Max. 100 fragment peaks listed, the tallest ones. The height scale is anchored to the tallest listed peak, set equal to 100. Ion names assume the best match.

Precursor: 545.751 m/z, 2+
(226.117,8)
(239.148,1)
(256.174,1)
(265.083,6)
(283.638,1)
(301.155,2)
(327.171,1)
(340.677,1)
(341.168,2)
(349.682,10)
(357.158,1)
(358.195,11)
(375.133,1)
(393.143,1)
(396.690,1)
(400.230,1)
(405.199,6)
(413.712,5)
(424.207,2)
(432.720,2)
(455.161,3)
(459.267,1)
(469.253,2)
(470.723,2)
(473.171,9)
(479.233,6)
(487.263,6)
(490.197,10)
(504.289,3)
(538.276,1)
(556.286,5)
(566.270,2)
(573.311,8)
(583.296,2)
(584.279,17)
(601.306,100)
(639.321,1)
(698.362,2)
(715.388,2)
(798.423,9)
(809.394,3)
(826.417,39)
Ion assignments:
265.083	y2
393.143	y3
490.197	y4
256.174	b2
400.230	b4
487.263	b5
601.306	b6
301.155	b6^2
698.362	b7
349.682	b7^2
826.417	b8
413.712	b8^2
479.233	b9^2
375.133	y3-H2O
473.171	y4-NH3
239.148	b2-NH3
469.253	b5-H2O
583.296	b6-H2O
584.279	b6-NH3
340.677	b7-H2O^2
341.168	b7-NH3^2
809.394	b8-NH3
405.199	b8-NH3^2
470.723	b9-NH3^2
459.267	a5
573.311	a6
798.423	a8
226.117	int. PQ
357.158	int. PQM
Proposed peptide: VRSGSNPQMD (confidence 99%)
Modified residues: none | Calculated monoisotopic mass: 1089.4873 Da | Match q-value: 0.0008 | Source protein: Islet amyloid polypeptide (Iapp, P12968) | Protein's organism: Mus musculus | Residues whose order the peaks leave open: V1-R2, S3-G4

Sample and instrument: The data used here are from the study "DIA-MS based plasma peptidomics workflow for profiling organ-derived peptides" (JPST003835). organism=Mus musculus. Sample conditions: material: pancreas; extract: endogenous peptide extract. These are peptides measured without any protease digest. Spectra from timsTOF HT.